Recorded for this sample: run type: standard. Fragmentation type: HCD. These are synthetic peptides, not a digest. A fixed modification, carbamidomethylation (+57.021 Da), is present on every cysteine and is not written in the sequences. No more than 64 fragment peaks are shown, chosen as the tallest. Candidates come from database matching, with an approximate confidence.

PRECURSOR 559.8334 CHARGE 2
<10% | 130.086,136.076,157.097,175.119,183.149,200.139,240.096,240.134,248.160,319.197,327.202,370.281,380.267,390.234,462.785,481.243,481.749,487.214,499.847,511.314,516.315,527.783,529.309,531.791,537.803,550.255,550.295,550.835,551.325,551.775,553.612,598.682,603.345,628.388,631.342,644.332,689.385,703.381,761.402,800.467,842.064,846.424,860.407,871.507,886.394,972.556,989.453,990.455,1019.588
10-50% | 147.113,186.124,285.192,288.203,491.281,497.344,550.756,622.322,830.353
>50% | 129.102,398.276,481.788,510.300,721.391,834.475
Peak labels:
- 129.102: a2
- 130.086: y1-NH3
- 147.113: y1
- 157.097: b2
- 186.124: GK internal
- 248.160: y2
- 285.192: b3
- 319.197: y3
- 370.281: a4
- 380.267: b4-H2O
- 390.234: y4
- 398.276: b4
- 481.788: y9 2+
- 491.281: y5
- 497.344: b5
- 510.300: y10 2+
- 551.325: precursor-NH3 2+
- 622.322: y6
- 628.388: b6
- 703.381: y7-H2O
- 721.391: y7
- 800.467: b8
- 834.475: y8
- 871.507: b9
- 972.556: b10
- 1019.588: y10
Proposed peptide: VGKIVMTAATK, 0.99
PTMs: none
Chemical formula: C49H91N13O14S
Monoisotopic mass: 1117.6529 Da
Bond coverage: 10 of 10
Residues whose order the peaks leave open: none